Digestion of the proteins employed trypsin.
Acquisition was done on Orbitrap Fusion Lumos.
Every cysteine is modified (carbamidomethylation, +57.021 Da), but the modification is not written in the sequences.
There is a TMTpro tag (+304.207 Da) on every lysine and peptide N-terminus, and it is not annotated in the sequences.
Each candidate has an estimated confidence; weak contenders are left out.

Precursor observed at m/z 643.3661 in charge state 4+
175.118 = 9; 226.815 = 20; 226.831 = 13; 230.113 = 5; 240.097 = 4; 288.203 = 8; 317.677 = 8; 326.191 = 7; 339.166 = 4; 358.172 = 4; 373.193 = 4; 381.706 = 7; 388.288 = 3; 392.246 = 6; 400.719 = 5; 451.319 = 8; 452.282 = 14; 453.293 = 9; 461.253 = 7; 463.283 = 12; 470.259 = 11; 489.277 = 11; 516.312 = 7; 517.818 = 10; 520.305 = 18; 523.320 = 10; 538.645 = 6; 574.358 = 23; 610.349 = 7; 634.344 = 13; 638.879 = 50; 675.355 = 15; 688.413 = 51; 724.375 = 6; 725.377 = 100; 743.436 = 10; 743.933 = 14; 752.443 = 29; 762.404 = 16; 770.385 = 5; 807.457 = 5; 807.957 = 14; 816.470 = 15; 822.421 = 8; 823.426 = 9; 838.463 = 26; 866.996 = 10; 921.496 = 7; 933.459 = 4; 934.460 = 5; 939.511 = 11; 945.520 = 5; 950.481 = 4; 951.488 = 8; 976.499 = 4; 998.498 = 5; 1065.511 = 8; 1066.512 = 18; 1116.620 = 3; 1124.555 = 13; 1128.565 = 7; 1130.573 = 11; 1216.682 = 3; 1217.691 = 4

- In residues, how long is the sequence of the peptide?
  Its length is 17 residues.

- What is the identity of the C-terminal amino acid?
  R (arginine).

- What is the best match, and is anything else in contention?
  FASDITQQVELEQAVKR 99%

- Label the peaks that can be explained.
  {"175.12": "y1", "453.29": "y5(2+)", "517.82": "y6(2+)", "574.36": "y7(2+)", "638.88": "y8(2+)", "688.41": "y9(2+)", "752.44": "y10(2+)", "816.47": "y11(2+)", "867.00": "y12(2+)", "452.28": "b1", "523.32": "b2", "610.35": "b3", "725.38": "b4", "838.46": "b5", "939.51": "b6", "743.44": "y10-H2O(2+)", "743.93": "y10-NH3(2+)", "807.96": "y11-NH3(2+)", "921.50": "b6-H2O", "230.11": "int(TQ)", "358.17": "int(TQQ)", "470.26": "int(QVEL)"}
Apparently also in the isolation window: SAGNQVDQFWSNIR (3+, m/z 642.66): y2 288.20, b2 463.28, y4 489.28, b3 520.31, b4 634.34, y5 675.36, b5 762.40, y6 822.42, y7 950.48, b7 976.50, y8 1065.51